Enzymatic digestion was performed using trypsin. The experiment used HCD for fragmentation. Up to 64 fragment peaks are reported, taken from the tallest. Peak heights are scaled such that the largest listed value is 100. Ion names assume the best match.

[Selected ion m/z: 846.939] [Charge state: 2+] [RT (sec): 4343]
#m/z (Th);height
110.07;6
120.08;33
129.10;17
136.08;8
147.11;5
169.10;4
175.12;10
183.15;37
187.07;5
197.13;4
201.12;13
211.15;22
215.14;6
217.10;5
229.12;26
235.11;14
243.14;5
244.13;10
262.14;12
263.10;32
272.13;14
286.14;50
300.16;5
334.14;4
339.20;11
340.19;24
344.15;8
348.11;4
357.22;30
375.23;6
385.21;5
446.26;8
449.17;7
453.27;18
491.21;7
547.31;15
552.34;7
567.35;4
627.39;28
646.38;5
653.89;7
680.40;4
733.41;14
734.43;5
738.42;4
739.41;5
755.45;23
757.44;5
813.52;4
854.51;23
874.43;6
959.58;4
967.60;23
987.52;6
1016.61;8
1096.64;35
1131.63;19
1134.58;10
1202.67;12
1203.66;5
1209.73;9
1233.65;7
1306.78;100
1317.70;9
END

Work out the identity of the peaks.
imm F at 120.08; y1-H2O at 129.10; y1 at 147.11; a2 at 235.11; y2-H2O at 244.13; y2 at 262.14; b2 at 263.10; internal N(deam)GI at 286.14; internal IDA at 300.16; internal DID at 344.15; y3-H2O at 357.22; y3 at 375.23; y4 at 446.26; b4 at 491.21; y5 at 547.31; y6 at 646.38; y7 at 733.41; y9 at 959.58; y10 at 1016.61; y11 at 1131.63; y12 at 1202.67; y13 at 1317.70

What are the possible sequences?
FDIDAN(deam)GILSVTAIDK
Est. probability: 0.99

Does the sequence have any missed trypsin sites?
No missed sites.

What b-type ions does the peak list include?
b2 and b4.